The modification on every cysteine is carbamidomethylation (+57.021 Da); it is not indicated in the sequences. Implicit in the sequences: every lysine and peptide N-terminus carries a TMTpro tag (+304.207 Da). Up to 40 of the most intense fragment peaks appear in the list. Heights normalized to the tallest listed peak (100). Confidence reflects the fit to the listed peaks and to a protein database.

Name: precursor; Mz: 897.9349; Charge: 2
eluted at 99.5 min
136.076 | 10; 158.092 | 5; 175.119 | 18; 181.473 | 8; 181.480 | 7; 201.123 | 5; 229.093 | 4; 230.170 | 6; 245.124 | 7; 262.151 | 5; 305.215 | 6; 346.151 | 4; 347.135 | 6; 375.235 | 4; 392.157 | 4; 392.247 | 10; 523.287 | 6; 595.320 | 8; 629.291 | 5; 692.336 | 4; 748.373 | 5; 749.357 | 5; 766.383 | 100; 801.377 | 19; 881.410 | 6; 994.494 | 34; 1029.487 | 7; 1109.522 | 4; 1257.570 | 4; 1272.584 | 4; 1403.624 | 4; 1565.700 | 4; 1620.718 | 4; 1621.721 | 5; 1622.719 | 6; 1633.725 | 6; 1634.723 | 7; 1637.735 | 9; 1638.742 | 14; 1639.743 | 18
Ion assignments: [(136.076, "imm. Y"), (158.092, "y1-NH3"), (175.119, "y1"), (201.123, "IS internal"), (229.093, "GNG internal"), (245.124, "y2-NH3"), (262.151, "y2"), (305.215, "whole tag"), (375.235, "y3"), (392.157, "GNGY internal"), (392.247, "b1"), (523.287, "b2"), (595.320, "y5"), (692.336, "y6-NH3"), (748.373, "y7-H2O"), (749.357, "y7-NH3"), (766.383, "y7"), (801.377, "b4"), (881.410, "y8"), (994.494, "y9"), (1029.487, "b6"), (1109.522, "y10"), (1257.570, "b9"), (1272.584, "y11"), (1403.624, "y12")]
Best hit: SMYDLDGNGYISR - confident, 99%
Modifications: only the fixed ones
Calculated mass: 1793.8579 Da
Matched intensity: 73%
Backbone bonds with an ion: 11 of 12
Precursor neutral mass: 1793.855 Da

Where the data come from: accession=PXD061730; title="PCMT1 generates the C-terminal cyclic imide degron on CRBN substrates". The study's record names Homo sapiens and Mus musculus. The sample: run type: fraction series; material: hippocampus; tmt channels: wild type and Crbn knockout mice (4 each); fraction: 4. enzyme=trypsin. Mass spectrometer Orbitrap Eclipse, fragmentation HCD.